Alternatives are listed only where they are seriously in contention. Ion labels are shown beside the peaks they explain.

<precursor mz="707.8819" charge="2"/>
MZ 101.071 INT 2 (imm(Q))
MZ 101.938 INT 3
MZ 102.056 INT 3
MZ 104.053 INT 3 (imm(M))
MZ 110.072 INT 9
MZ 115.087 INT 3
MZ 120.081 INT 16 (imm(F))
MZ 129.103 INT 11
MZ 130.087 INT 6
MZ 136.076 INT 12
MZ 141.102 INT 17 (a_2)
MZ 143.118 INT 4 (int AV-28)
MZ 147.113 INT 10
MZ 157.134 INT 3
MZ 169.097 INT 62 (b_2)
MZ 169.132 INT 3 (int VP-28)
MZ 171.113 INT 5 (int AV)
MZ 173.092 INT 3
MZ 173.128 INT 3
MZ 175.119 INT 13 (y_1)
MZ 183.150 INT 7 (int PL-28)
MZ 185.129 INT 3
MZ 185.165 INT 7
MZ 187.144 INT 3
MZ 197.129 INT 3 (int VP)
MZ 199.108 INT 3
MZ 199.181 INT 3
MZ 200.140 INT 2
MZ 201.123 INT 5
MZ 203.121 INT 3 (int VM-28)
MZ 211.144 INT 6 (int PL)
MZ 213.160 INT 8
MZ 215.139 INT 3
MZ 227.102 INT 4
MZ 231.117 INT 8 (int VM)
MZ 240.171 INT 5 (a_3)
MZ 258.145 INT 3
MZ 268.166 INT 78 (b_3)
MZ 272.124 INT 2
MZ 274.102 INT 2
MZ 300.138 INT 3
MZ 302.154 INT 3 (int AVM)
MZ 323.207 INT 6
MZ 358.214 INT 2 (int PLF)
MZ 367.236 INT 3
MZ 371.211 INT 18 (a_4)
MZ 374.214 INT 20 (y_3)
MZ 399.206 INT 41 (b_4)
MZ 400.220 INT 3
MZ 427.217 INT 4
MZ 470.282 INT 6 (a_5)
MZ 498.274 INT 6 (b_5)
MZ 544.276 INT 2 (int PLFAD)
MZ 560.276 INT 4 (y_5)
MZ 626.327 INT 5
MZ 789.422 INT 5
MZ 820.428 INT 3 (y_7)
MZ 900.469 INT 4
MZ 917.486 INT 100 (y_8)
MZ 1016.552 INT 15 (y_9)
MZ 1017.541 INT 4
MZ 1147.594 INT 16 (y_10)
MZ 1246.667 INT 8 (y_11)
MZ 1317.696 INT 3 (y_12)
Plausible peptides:
- PAVMVPLFADQAR	firm
Elemental formula: C64H103N17O17S; Error: +3.8 ppm; Matched intensity: 76%; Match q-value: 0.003; Protein match: UDP-glucuronosyltransferase (ugt-22, Q9U3Q6)

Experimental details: The study covers Caenorhabditis elegans and Homo sapiens. Cleaved with trypsin. Fragment spectra were generated by HCD and measured on Q Exactive HF.